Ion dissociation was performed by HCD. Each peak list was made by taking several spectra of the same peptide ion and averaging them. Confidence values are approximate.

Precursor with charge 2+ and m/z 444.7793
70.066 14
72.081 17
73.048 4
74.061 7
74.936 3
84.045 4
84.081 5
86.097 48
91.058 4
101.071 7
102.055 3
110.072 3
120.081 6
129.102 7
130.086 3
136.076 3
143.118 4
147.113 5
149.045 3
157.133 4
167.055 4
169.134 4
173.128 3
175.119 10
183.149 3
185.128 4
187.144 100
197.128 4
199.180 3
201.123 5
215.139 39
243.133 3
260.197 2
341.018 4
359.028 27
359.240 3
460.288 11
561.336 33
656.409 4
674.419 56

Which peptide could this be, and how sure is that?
{"TLLTTALR": "99%"}

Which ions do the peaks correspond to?
y1 at 175.12 | y3 at 359.24 | y4 at 460.29 | y5 at 561.34 | y6 at 674.42 | b2 at 215.14 | y6-H2O at 656.41 | b2-H2O at 197.13 | a1 at 74.06 | a2 at 187.14 | internal AL-CO at 157.13 | internal AL at 185.13 | Imm-L/I at 86.10

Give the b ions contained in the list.
b2.

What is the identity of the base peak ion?
m/z 187.144 is labelled a2, which refers to the first 2 residues (TL), charge 1+, minus CO.

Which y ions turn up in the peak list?
y1, y3, y4, y5 and y6.

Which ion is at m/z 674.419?
m/z 674.419 is due to y6, that is, the last 6 residues (LTTALR), charge 1+.